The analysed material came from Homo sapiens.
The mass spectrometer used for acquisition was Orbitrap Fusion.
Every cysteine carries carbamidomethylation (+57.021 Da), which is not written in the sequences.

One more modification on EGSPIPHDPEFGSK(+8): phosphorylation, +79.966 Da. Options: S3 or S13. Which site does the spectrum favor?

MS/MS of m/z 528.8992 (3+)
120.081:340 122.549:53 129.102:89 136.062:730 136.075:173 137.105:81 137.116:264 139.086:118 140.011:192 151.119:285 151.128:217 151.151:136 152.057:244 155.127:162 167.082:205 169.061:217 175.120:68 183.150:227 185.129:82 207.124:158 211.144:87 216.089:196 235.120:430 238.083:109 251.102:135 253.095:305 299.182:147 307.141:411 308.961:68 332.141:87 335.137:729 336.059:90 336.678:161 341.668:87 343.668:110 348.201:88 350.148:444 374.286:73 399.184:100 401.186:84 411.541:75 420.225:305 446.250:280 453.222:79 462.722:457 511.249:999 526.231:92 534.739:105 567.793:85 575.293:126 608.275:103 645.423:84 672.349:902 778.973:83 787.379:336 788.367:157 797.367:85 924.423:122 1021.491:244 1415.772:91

y8²⁺ at 462.722, y9²⁺ at 511.249 and y6 at 672.349 can be explained by S3 but not by S13. It sits on S3: EGS(ph)PIPHDPEFGSK(+8).

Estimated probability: 99%
What each peak is: [(120.081, "imm F"), (137.116, "y1-H2O"), (155.127, "y1"), (169.061, "b2-H2O"), (299.182, "y3"), (336.059, "b3-H2O"), (336.678, "y6²⁺"), (348.201, "int. IPH"), (350.148, "int. PHD"), (446.250, "y4"), (462.722, "y8²⁺"), (511.249, "y9²⁺"), (567.793, "y10²⁺"), (575.293, "y5"), (672.349, "y6"), (787.379, "y7"), (924.423, "y8"), (1021.491, "y9")]